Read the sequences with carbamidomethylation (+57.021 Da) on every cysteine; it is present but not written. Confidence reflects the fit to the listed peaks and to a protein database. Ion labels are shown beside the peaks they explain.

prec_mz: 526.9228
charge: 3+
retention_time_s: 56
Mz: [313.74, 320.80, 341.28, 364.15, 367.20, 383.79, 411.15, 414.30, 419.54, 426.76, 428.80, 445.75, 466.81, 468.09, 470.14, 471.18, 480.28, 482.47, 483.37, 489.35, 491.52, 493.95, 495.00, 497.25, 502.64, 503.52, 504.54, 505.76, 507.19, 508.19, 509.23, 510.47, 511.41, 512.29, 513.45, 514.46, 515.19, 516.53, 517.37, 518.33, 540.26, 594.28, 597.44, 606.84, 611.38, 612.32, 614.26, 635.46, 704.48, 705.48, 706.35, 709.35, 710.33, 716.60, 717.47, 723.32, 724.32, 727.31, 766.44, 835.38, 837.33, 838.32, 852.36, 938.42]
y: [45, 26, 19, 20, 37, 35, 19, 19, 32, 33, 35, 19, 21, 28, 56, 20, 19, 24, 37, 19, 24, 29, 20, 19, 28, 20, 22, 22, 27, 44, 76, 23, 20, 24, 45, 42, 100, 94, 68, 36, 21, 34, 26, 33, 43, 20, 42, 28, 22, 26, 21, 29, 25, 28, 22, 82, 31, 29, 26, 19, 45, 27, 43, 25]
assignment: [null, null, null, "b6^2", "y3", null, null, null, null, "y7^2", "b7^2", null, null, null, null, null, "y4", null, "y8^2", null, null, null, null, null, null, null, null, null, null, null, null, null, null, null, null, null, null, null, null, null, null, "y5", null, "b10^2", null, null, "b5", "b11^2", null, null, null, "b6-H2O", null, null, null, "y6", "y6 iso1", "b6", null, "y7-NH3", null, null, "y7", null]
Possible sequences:
1. ELNEQLEENLGYK	confident
PTMs: none
Precursor mass error: -6.8 ppm
Matched intensity: 26%
Bond coverage: 7 of 12
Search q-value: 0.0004

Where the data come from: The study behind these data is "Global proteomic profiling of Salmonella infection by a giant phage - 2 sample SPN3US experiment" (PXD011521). Proteins were digested with trypsin. The experiment used LTQ Orbitrap Velos as its mass spectrometer. The fragment scans are low resolution (about ±0.5 m/z).